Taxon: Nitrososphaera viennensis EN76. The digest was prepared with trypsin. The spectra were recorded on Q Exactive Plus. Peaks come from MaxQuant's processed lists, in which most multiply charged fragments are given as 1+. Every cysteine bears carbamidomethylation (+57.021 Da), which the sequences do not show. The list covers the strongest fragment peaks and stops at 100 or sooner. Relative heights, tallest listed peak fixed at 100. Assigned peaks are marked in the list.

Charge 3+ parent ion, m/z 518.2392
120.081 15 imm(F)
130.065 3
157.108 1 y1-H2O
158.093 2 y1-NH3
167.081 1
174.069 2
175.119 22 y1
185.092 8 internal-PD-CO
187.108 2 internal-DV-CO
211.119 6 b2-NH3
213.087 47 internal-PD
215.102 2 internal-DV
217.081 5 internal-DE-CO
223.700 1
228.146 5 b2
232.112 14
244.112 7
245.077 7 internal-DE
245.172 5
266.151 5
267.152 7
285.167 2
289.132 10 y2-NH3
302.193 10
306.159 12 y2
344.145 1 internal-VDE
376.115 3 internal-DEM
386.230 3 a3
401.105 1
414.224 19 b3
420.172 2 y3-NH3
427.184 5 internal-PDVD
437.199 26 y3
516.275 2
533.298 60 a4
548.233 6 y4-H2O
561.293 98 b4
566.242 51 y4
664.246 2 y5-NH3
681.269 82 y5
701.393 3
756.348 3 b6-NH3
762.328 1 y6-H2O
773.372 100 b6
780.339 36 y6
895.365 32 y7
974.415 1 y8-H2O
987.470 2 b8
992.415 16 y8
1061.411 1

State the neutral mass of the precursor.
A neutral mass of 1551.696 Da follows from (m/z − 1.00728) × 3.

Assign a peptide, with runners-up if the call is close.
1. RAWFPDVDEMMR (high, 99%)

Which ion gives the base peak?
At m/z 773.372: b6, corresponding to the first 6 residues (RAWFPD), charge 1+.